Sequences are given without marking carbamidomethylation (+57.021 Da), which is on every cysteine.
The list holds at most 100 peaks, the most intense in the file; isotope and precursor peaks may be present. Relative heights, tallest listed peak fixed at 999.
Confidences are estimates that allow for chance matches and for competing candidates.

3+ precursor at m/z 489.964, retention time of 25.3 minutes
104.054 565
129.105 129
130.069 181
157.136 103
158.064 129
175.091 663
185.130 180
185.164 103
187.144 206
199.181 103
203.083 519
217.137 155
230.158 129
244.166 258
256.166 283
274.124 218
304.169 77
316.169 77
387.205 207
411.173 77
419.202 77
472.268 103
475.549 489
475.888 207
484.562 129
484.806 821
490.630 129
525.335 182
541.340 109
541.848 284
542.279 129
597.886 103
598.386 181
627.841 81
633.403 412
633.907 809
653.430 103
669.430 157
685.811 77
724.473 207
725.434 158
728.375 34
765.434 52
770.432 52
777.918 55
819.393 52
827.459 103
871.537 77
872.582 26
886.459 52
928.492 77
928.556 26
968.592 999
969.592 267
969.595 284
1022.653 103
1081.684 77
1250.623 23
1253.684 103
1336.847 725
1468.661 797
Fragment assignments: 244.166: y(2) +PK; 525.335: y(5) +PLA; 653.430: y(6) +K; 724.473: y(7) +A; 871.537: y(8) +F; 968.592: y(9) +P; 484.806: y(9)++; 1081.684: y(10) +L; 541.340: y(10)++; 597.886: y(11)++ +I; 633.403: y(12)++ +A; 1336.847: y(13) +A; 203.083: b(2) +MA; 274.124: b(3) +A; 387.205: b(4) +I; 472.268: b(9)++; 175.091: a(2); 185.130: AI internal; 256.166: AAI internal; 104.054: immonium M; 969.592: y(9) M+1; 969.595: y(9) M+1
Possible peptides:
  MAAILPFAKPLAPK | 99%
Modifications: none | Monoisotopic mass: 1466.8683 Da | Share of listed intensity explained: 55% | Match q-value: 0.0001 | Residues the ladder does not order: P10-A12, P13-K14

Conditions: Experimental condition: organism: Schwanniomyces etchellsii; strain: CECT 11406; material: yeast cells. The proteins underwent trypsin digestion. Instrument | TripleTOF 6600+.